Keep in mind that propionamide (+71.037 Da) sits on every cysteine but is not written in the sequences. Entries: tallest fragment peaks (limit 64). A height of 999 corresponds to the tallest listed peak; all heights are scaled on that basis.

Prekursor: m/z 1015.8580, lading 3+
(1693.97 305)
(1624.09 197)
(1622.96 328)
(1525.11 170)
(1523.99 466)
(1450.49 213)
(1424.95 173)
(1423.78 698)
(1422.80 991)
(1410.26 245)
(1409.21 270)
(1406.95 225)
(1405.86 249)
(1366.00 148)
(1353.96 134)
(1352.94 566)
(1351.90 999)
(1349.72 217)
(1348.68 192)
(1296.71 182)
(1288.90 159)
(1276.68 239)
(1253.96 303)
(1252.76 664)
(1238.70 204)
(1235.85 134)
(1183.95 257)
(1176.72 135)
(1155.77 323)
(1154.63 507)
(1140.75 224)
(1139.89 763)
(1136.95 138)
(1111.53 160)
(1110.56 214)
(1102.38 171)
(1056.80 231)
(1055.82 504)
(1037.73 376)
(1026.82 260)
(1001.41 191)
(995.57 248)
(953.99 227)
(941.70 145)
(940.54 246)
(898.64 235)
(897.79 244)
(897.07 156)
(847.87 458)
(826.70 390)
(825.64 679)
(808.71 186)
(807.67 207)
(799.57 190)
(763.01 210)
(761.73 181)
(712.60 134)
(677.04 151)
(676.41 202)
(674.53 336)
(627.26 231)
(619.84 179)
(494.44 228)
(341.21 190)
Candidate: NIILEEGKEILVGDVGQ(-17.03)TVDDPYATFVK (leaning, 65%)
Observed mass: 3044.552 Da
Identified fragments: 341.21 -> b3 | 494.44 -> y4 | 627.26 -> b11^2+ | 676.41 -> b12^2+ | 712.60 -> b6 | 825.64 -> y7 | 826.70 -> y7 M+1 | 847.87 -> y16^2+ | 897.79 -> y17^2+ or b8 | 940.54 -> y8 | 941.70 -> y8 M+1 | 953.99 -> y18^2+ | 1026.82 -> b9 | 1055.82 -> y9 | 1056.80 -> y9 M+1 | 1102.38 -> b21-18^2+ | 1154.63 -> y10 | 1155.77 -> y10 M+1 | 1235.85 -> b11-17 | 1238.70 -> y11-17 | 1252.76 -> b11 | 1253.96 -> b11 M+1 | 1276.68 -> b24^2+ | 1296.71 -> y24^2+ | 1348.68 -> y12-18 | 1349.72 -> y12-17 | 1351.90 -> b12 | 1352.94 -> b12 M+1 | 1405.86 -> y13-18 | 1406.95 -> y13-18 M+1 | 1450.49 -> b27^2+ | 1523.99 -> b14 | 1525.11 -> b14 M+1 | 1622.96 -> b15 | 1624.09 -> b15 M+1

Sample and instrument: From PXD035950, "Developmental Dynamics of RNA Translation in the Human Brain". The biological source of the sample is Homo sapiens. Experimental condition: material: neurons. The peptides come from proteins digested with trypsin. These are CID spectra acquired on LTQ Orbitrap Velos. Fragment m/z values are accurate only to about 0.5.